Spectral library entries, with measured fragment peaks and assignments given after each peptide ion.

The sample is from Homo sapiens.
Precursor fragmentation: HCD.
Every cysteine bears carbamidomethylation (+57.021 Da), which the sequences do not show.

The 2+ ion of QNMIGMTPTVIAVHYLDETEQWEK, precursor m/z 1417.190
104.0548 9 immonium M
110.0732 10 immonium H
120.0827 29
129.1042 38 y1-H2O
130.0882 18 y1-NH3
136.0776 27 immonium Y
138.0569 40
143.1200 11
147.1149 32 y1
159.0939 20 immonium W
168.0678 21
186.0788 9
204.0896 29
205.0670 11
249.0938 10
258.1484 18 y2-H2O
274.0959 11
276.1593 26 y2
278.1204 11
281.1283 17
284.1281 9
298.1803 9 int PTV
306.1161 28
357.1276 54 b3-NH3
360.1968 12
366.1447 15
411.2657 10 int PTVI
419.2019 12
442.2180 38
446.2311 34
449.2459 13
462.2410 51 y3
470.2137 63 b4-NH3
482.3041 13 int PTVIA
527.2360 100 b5-NH3
573.2764 10 y4-NH3
581.3739 9 int PTVIAV
590.3018 26 y4
674.2737 53
711.3235 18
719.3462 13 y5
733.3102 12
757.3105 15
775.3223 55
820.3956 19 y6
880.3818 13
949.4402 32 y7
1029.5283 39 y17++
1054.4835 14
1064.4674 22 y8
1080.0524 14 y18++
1177.5544 20 y9
1182.0833 16
1199.5005 13
1340.6195 31 y10
1384.6865 50
1407.6807 11
1408.1808 29
1477.6813 57 y11
1576.7531 19 y12
1647.7931 36 y13
1760.8774 25 y14
2004.7988 9
2058.0542 30 y17
Confidence: 99%

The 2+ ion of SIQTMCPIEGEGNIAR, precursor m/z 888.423
133.0429 6 immonium C(cam)
153.1326 1
173.0557 3
173.1284 21 a2
175.1191 5 y1
183.1493 3
185.0917 2
201.1233 11 b2
212.1027 12 int QT-H2O
213.0868 3
230.1129 10 int QT
242.5368 2
246.1559 5 y2
266.2175 3
272.1227 5
281.1245 4
329.1809 12 b3
341.1465 3
343.1439 3 int QTM-H2O
359.2381 1 y3
361.1535 4 int QTM
367.1940 2
385.2092 2
393.1245 2 int TMC
412.2181 18 b4-H2O
415.2003 2
424.1818 12
429.2786 5
430.2288 16 b4
442.1924 13
460.2049 3
467.2613 4
468.2470 3
485.2728 2
521.1843 2 int QTMC
525.2473 2
528.2798 5 y10++
530.3073 11 y5
543.2598 9 b5-H2O
561.2726 3 b5
599.2875 3 y11-H2O++
605.2540 17
608.2994 7 y11++
617.3578 4
659.3481 2 y6
703.2873 3 b6-H2O
716.3596 19 y7
770.3533 3
779.3599 10 y14-H2O++
795.3598 4
845.4190 16 y8
871.4489 4
958.5062 4 y9
1037.5415 3 y10-H2O
1038.5289 2 y10-NH3
1055.5464 100 y10
1197.5787 3 y11-H2O
1198.5667 2 y11-NH3
1215.5770 69 y11
1346.6165 25 y12
1429.6581 3 y13-H2O
1447.6653 29 y13
1558.7069 3 y14-NH3
1575.7277 3 y14
Confidence: 99%